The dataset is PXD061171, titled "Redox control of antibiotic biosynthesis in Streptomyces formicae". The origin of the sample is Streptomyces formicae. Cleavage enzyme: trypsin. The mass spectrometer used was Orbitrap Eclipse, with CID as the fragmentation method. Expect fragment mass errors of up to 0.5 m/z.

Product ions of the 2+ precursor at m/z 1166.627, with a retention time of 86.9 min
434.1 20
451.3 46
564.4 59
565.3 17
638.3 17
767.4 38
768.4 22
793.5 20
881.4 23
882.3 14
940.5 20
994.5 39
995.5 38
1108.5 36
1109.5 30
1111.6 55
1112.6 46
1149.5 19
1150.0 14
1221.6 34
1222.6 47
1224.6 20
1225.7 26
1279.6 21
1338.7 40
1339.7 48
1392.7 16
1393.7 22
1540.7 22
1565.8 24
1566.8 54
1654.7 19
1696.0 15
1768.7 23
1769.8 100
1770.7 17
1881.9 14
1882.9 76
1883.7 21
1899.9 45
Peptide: [+304.2071]-EGFEGGINLGNFNDIK[+304.2071]
Posterior probability: 0.99
Mods: a TMTpro tag on the N-terminus and a TMTpro tag on K16
Calculated monoisotopic mass: 2331.2356 Da
Backbone bonds with an ion: 11 of 15
Protein match: Translation initiation factor IF-2 (infB, A0A291QGN2)
Residues: 582-597
Species: Streptomyces formicae
Neutral mass: 2331.239 Da
Residues the ladder does not order: G2-F3, G10-N11, N13-D14
Fragment assignments:
434.1 20 b1+
451.3 46 y1+
564.4 59 y2+
565.3 17 y2+ isotope
638.3 17 b3+
767.4 38 b4+
768.4 22 b4+ isotope
793.5 20 y4+
881.4 23 b6+
882.3 14 b6+ isotope
940.5 20 y5+
994.5 39 b7+
995.5 38 unknown
1108.5 36 b8+
1109.5 30 b8+ isotope
1111.6 55 y7+
1112.6 46 y7+ isotope
1149.5 19 unknown
1150.0 14 unknown
1221.6 34 b9+
1222.6 47 unknown
1224.6 20 y8+
1225.7 26 unknown
1279.6 21 unknown
1338.7 40 y9+
1339.7 48 unknown
1392.7 16 b11+
1393.7 22 unknown
1540.7 22 unknown
1565.8 24 y12+
1566.8 54 unknown
1654.7 19 unknown
1696.0 15 unknown
1768.7 23 b14+
1769.8 100 unknown
1770.7 17 unknown
1881.9 14 b15+
1882.9 76 unknown
1883.7 21 unknown
1899.9 45 unknown